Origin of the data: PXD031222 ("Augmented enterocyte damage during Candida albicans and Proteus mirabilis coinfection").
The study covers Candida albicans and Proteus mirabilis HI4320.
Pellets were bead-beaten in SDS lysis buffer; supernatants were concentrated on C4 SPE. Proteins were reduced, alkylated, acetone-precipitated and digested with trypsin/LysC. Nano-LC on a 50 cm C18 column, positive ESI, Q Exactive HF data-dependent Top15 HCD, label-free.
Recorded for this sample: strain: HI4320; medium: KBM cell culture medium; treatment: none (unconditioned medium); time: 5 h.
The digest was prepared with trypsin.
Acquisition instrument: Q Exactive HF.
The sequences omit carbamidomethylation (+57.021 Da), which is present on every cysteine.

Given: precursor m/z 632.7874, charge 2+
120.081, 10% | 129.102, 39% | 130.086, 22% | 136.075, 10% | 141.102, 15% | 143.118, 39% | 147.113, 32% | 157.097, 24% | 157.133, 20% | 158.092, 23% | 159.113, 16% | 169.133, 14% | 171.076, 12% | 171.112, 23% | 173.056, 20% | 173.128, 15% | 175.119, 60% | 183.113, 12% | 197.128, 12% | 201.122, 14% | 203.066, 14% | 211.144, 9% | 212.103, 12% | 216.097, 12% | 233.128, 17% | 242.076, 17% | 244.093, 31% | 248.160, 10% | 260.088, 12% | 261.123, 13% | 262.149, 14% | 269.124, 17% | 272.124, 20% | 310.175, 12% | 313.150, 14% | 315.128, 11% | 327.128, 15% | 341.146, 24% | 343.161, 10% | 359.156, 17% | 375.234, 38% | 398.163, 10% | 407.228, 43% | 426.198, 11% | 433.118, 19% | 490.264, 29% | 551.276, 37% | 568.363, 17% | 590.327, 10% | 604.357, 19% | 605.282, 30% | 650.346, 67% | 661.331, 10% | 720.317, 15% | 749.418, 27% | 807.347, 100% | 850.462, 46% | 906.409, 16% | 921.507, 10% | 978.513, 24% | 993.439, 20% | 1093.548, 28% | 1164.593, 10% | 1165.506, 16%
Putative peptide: VGDSVSDDDISR, 99%
Mods: none
Monoisotopic mass: 1263.5579 Da
Share of listed intensity explained: 38%
Backbone bonds with an ion: 11 of 11
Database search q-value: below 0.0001
Protein's organism: Proteus mirabilis
Precursor neutral mass: 1263.560 Da
Fragment matches:
a2: 129.10
b2: 157.10
y1-NH3: 158.09
y1: 175.12
internal-GDS-H2O: 242.08
internal-GDS: 260.09
y2: 262.15
b3: 272.12
b4-H2O: 341.15
b4: 359.16
y3: 375.23
internal-SDDD: 433.12
y4: 490.26
y5: 605.28
y6: 720.32
y7: 807.35
y8: 906.41
y9: 993.44
y11: 1165.51
Probable second peptide in the scan: VADGATVVSTSTR, charge 2, m/z 632.33; its peaks: b2 171.11, b4 343.16, y5 551.28, y6 650.35, y7 749.42, y8 850.46, y11 1093.55